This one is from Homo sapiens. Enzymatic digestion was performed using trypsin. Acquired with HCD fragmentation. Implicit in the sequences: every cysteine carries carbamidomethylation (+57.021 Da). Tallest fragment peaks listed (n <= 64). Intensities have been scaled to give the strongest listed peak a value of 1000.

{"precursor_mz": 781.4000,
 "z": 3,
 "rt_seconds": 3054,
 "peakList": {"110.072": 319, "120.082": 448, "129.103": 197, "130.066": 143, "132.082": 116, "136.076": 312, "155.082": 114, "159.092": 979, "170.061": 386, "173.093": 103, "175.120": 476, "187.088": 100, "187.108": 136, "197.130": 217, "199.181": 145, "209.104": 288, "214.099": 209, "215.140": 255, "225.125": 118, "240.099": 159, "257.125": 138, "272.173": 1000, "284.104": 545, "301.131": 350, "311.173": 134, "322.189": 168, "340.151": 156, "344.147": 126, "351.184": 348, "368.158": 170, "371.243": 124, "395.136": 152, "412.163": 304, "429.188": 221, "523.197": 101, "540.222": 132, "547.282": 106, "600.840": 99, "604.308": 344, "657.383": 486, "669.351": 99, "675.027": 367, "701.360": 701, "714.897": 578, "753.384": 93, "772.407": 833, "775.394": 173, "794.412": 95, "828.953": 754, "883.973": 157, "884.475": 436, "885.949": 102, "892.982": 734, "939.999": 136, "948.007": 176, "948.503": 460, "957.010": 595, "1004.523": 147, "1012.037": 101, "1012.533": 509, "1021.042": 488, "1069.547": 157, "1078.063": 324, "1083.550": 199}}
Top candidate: WNQQQLDDLYLIAICHRR
Est. probability: 0.60
Competing matches: none found
Marked peaks:
- 110.072: Imm-H
- 136.076: Imm-Y
- 159.092: Imm-W
- 175.120: y1+
- 284.104: b2-NH3+
- 301.131: b2+
- 344.147: internal LDD
- 412.163: b3-NH3+
- 429.188: b3+
- 540.222: b4-NH3+
- 775.394: precursor-H2O+++
- 884.475: y14-H2O++
- 948.503: y15-H2O++
- 1012.533: y16-H2O++
- 1069.547: y17-H2O++